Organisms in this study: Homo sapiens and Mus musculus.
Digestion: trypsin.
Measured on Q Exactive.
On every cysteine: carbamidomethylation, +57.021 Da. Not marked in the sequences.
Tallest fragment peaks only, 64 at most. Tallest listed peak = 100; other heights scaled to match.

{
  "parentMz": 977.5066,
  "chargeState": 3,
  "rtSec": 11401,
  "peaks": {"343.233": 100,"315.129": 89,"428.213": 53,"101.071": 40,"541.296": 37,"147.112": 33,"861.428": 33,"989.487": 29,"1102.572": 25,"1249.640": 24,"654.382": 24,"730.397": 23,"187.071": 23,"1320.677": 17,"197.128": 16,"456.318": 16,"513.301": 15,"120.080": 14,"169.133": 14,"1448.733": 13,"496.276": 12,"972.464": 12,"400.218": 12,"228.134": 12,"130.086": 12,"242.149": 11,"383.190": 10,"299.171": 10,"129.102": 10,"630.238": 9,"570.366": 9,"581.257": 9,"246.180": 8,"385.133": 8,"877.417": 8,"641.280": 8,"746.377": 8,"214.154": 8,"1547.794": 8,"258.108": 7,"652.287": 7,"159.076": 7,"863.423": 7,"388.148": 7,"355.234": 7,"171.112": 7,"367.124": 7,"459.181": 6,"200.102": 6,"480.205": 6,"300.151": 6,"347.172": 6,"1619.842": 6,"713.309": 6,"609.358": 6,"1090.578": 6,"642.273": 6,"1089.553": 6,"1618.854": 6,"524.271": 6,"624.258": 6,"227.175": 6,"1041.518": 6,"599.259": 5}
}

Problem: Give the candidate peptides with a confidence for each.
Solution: GEQILLSDNAASLAVQAFLQMCNLPVK (near certain)

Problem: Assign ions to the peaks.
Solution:
  101.071 Imm-Q
  120.080 Imm-F
  129.102 y(1)-H2O
  130.086 y(1)-NH3
  147.112 y(1)
  159.076 a(2)
  169.133 int. PV-CO
  171.112 int. AV
  187.071 b(2)
  197.128 int. PV
  200.102 int. QA
  214.154 int. QI-CO
  227.175 int. IL
  228.134 int. VQ
  242.149 int. QI
  246.180 y(2)
  258.108 int. EQ
  299.171 int. AVQ
  315.129 b(3)
  343.233 y(3)
  347.172 int. QAF
  355.234 int. QIL
  388.148 int. SDNA
  400.218 a(4)
  428.213 b(4)
  456.318 y(4)
  513.301 a(5)
  524.271 b(5)-NH3
  541.296 b(5)
  654.382 b(6)
  861.428 y(7)
  972.464 y(8)-NH3
  989.487 y(8)
  1041.518 b(10)
  1102.572 y(9)
  1249.640 y(10)
  1320.677 y(11)
  1448.733 y(12)
  1547.794 y(13)
  1618.854 y(14)

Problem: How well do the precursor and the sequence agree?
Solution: Compared with the calculated m/z (977.5087), the error amounts to -2.1 ppm.